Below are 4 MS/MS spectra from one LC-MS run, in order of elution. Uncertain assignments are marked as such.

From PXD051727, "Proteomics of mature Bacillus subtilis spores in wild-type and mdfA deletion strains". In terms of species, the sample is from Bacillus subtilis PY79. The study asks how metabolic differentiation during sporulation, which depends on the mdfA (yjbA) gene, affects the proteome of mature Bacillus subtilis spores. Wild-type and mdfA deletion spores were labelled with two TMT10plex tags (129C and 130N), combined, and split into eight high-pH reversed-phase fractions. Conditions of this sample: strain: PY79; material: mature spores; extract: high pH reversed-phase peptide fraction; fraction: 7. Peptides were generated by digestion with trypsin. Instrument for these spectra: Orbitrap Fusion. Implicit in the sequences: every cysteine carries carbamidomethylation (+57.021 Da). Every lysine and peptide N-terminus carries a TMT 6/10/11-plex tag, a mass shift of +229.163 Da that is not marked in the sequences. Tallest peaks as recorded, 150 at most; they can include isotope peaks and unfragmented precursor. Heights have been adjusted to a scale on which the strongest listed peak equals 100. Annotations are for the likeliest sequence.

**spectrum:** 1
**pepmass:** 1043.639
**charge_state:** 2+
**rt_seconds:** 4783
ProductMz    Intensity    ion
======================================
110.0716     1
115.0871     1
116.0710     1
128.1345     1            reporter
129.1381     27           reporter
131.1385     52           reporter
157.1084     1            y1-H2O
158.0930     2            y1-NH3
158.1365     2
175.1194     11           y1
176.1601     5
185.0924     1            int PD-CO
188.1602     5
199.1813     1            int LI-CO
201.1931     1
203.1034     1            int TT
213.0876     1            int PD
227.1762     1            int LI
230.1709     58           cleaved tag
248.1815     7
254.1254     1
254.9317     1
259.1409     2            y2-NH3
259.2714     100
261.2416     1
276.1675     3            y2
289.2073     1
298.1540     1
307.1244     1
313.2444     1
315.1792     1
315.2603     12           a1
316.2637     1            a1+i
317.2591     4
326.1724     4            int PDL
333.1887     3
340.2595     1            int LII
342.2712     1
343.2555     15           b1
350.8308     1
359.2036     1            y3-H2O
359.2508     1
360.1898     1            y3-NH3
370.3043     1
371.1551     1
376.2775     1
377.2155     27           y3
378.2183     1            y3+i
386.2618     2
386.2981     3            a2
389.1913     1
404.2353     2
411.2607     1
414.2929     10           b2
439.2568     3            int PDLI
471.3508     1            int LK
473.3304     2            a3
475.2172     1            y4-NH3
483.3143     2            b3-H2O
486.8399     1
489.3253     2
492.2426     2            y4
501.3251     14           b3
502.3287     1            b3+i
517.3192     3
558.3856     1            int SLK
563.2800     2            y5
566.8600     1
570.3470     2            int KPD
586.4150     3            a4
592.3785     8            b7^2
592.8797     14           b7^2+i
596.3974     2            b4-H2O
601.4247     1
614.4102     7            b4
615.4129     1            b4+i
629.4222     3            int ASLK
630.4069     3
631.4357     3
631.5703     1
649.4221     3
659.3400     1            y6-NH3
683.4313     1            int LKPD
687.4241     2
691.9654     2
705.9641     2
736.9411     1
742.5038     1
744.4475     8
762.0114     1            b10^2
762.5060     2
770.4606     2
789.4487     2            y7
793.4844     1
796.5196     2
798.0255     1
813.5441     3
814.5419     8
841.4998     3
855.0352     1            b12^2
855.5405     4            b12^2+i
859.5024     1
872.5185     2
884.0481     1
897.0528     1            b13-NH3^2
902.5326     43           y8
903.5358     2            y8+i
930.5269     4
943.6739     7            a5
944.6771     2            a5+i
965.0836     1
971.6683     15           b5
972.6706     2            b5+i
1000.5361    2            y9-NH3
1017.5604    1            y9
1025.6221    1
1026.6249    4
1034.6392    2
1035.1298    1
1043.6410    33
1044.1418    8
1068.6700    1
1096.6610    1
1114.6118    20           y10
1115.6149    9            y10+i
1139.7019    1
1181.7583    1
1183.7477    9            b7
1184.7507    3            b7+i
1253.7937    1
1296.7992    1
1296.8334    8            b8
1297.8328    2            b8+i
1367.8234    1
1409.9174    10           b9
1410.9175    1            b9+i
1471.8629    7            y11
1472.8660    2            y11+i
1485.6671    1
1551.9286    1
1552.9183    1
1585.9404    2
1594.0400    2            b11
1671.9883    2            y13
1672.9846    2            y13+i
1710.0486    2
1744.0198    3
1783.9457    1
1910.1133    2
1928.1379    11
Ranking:
1) IASLKPDLIIADTTR selected as M+1 (confident)
Formula: C88[13C]8H167N21[15N]2O27

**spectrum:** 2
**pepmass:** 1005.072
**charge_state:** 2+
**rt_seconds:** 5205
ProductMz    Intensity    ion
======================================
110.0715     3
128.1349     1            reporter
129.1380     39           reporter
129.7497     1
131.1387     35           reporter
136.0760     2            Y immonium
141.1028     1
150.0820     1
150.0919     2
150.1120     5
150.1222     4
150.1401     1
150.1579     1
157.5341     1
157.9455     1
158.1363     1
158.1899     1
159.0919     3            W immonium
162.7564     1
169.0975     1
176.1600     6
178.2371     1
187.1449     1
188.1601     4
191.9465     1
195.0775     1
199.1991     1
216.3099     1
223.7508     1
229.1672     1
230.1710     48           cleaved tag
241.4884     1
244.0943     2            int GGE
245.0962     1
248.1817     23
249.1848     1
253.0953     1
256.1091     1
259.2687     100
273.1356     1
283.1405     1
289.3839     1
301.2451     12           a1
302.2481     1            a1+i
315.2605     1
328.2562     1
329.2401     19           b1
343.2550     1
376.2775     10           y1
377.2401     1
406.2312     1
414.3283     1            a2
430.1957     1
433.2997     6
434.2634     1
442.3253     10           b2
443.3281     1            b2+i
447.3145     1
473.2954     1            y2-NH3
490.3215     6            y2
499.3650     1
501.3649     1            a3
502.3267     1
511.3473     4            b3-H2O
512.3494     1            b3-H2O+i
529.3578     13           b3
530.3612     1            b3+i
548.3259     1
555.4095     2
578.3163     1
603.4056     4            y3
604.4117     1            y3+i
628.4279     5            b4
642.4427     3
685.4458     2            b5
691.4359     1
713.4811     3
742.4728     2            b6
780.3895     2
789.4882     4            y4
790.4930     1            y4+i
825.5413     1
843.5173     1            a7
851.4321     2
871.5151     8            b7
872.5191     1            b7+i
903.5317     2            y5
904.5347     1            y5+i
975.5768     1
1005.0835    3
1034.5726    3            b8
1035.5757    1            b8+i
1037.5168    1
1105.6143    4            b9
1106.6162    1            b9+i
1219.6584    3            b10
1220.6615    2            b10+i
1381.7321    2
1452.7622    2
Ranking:
1) VLSVGGEYANWLNK selected as M+1 (confident)
Formula: C87[13C]8H148N20[15N]2O25

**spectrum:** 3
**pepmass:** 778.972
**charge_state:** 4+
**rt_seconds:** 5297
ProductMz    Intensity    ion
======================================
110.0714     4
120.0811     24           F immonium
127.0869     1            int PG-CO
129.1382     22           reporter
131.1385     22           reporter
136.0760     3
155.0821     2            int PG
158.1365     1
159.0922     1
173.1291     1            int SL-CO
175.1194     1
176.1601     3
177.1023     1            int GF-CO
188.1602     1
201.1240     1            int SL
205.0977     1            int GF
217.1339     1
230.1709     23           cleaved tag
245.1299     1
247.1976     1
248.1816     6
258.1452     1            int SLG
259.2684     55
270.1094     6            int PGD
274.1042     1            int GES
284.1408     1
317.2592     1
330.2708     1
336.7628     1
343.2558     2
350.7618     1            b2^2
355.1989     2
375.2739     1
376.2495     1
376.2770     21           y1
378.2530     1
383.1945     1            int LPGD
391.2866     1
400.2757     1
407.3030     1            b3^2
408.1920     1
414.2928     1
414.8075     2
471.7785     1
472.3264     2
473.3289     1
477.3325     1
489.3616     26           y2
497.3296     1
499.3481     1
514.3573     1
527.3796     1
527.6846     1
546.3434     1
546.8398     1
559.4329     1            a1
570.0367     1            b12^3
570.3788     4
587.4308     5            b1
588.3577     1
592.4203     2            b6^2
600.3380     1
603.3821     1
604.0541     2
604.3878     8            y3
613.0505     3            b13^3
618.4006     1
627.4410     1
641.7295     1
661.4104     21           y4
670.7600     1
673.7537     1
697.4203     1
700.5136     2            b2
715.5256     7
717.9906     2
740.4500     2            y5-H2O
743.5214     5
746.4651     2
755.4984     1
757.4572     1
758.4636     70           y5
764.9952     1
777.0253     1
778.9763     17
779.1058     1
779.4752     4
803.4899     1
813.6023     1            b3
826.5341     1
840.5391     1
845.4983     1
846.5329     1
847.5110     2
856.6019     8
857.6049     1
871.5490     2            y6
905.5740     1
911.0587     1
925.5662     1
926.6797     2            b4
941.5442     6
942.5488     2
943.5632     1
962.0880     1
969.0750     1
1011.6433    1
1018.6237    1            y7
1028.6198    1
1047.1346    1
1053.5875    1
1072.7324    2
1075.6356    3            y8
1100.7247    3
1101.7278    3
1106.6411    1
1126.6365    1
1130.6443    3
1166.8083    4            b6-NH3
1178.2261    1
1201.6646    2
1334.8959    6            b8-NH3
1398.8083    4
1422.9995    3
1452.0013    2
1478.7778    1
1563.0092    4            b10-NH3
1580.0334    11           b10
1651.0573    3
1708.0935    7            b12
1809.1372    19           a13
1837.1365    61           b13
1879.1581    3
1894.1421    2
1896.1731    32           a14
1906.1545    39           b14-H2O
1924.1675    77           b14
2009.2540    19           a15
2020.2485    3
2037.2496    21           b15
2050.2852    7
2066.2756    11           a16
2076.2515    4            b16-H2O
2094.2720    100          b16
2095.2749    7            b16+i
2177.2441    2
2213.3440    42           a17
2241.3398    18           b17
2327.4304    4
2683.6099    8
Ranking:
1) KIILTRPAVEAGESLGFLPGDLK selected as M+1 (confident)
Formula: C135[13C]12H246N31[15N]3O38

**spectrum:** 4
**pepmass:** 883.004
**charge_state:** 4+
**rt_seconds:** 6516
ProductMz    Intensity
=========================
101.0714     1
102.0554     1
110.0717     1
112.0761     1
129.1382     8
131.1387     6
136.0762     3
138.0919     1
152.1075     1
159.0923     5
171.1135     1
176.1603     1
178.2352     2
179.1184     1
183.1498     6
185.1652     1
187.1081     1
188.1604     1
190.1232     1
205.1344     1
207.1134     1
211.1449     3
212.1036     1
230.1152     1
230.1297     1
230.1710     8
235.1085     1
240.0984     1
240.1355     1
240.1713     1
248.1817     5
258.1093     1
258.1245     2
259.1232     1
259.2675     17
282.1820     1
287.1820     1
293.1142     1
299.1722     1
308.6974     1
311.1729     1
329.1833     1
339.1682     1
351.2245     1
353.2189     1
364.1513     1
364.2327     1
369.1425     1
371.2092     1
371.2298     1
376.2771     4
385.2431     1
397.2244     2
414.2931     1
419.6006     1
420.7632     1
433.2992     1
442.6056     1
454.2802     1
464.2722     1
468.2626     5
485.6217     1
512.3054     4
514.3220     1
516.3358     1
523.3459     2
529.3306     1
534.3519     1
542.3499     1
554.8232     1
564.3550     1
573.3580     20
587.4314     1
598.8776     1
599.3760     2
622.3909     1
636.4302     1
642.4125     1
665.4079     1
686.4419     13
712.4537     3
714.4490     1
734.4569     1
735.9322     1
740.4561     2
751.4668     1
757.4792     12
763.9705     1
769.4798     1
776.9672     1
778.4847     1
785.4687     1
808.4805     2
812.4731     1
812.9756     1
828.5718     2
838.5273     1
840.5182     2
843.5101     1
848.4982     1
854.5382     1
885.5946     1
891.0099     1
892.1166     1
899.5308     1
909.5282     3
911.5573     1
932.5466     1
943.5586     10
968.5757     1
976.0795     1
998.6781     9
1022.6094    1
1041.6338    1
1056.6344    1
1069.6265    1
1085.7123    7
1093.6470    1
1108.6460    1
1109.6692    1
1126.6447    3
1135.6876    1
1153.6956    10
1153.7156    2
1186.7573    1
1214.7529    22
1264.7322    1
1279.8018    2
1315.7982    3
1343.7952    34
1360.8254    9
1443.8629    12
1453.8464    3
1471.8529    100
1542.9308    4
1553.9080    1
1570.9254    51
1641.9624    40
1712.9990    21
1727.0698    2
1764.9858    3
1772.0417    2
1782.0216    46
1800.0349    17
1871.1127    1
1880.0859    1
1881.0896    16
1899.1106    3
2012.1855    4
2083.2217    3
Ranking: no reliable match